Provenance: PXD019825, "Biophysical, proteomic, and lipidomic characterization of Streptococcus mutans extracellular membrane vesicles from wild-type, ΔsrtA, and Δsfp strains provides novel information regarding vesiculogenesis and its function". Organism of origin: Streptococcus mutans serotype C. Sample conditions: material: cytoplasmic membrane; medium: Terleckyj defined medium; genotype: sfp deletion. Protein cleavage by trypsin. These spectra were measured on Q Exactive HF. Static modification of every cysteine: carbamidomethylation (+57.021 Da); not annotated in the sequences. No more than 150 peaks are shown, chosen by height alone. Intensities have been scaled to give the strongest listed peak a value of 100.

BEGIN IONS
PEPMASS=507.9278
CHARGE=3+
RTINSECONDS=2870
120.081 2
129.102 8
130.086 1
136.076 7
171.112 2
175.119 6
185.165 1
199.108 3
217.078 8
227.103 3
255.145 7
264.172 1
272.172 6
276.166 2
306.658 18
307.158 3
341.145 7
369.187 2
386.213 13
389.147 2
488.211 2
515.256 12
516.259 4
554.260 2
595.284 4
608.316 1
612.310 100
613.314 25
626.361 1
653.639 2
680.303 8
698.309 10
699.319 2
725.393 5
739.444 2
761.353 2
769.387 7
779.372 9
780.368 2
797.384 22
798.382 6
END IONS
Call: KYFDGSVIPENPR [99%]
Modifications: none
Molecular formula: C69H104N18O21
Precursor error: -0.5 ppm
Explained intensity: 89%
Taxon: Streptococcus mutans
Residues the ladder does not order: K1-D4, G5-S6
Peak assignments: immonium F (120.08); immonium Y (136.08); y1 (175.12); int PE-CO (199.11); int PE (227.10); y2-NH3 (255.15); a2 (264.17); y2 (272.17); y5++ (306.66); y5++ 13C (307.16); b6-NH3++ (341.15); y3-NH3 (369.19); y3 (386.21); y4 (515.26); y4 13C (516.26); b4 (554.26); y5-NH3 (595.28); y5 (612.31); y5 13C (613.31); b6-H2O (680.30); b6 (698.31); y6 (725.39); a7 (769.39); b7-H2O (779.37); b7-H2O 13C (780.37); b7 (797.38); b7 13C (798.38)